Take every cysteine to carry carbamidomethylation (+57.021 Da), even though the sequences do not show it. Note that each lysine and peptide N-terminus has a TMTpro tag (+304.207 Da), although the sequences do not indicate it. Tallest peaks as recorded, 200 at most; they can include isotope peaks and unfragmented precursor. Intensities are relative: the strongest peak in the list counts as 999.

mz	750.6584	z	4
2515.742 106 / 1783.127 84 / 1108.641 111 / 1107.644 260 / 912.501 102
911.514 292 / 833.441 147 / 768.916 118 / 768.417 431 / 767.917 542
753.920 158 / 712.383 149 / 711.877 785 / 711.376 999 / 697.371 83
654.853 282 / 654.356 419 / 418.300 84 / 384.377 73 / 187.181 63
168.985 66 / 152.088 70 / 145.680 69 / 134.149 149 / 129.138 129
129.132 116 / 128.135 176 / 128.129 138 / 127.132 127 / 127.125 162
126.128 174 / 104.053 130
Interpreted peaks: y8 = 911.514, y10 +PV = 1107.644, b4 = 833.441, b8 2+ = 654.356, b9 2+ +N = 711.376, b10 2+ +L = 767.917, imm M = 104.053, reporter ion = 126.128, reporter ion = 127.125, reporter ion = 127.132, reporter ion = 128.129, reporter ion = 128.135, reporter ion = 129.132, reporter ion = 129.138, reporter ion = 134.149, b8 2+ iso1 = 654.853, b9 2+ iso1 = 711.877, b9 2+ iso2 = 712.383, b10 2+ iso1 = 768.417, b10 2+ iso2 = 768.916, y10 iso1 = 1108.641
Suggested sequence: NREEVIFDNLMLNPVSQLSHAIR 0.90
Modifications: only the fixed ones
Monoisotopic mass: 2998.5983 Da
Bonds covered: 6 of 22
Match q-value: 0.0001
Species: Mus musculus

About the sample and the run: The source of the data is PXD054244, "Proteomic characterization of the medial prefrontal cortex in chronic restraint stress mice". This one is from Mus musculus. The digesting enzyme was trypsin. Instrument | Orbitrap Fusion Lumos.